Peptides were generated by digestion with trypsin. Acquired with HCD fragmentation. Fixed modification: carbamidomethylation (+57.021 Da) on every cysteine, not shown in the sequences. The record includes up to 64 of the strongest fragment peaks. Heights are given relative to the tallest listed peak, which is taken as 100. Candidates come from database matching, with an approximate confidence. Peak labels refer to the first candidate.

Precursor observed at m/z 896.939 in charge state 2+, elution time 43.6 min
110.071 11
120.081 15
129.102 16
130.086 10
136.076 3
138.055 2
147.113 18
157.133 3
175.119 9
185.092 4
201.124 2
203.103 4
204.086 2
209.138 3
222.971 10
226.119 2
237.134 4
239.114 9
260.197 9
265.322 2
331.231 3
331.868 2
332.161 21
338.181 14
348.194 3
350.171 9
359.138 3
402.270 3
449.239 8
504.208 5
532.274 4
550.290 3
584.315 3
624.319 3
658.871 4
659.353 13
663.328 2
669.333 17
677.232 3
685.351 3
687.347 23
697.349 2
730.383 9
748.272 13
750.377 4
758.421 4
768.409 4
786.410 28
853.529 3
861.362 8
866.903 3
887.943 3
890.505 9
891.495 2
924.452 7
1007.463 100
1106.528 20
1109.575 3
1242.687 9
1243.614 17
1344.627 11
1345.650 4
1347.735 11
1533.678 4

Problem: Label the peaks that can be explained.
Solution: 110.071 (immonium H), 120.081 (immonium F), 129.102 (y1-H2O+), 130.086 (y1-NH3+), 147.113 (y1+), 185.092 (b2-H2O+), 201.124 (internal VT), 203.103 (b2+), 209.138 (internal HV-CO), 237.134 (internal HV), 239.114 (internal TH), 260.197 (y2+), 331.231 (y3+), 332.161 (b3-H2O+), 338.181 (internal VTH), 348.194 (internal TFV), 350.171 (b3+), 359.138 (internal PCT), 402.270 (y4+), 449.239 (b4+), 532.274 (b5-H2O+), 550.290 (b5+), 659.353 (a6+), 669.333 (b6-H2O+), 687.347 (b6+), 750.377 (y7+), 758.421 (a7+), 768.409 (b7-H2O+), 786.410 (b7+), 887.943 (prec-H2O++), 1007.463 (y9+), 1106.528 (y10+), 1243.614 (y11+), 1344.627 (y12+), 1533.678 (b14+)

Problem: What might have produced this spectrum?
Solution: TTFVTHVPCTSCAAIK, confident

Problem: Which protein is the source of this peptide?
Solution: Stabilin-1 (STAB1, Q9NY15), residues 36 to 51.

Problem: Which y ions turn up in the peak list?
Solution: y1, y2, y3, y4, y7, y9, y10, y11 and y12.

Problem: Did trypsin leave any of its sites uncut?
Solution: No.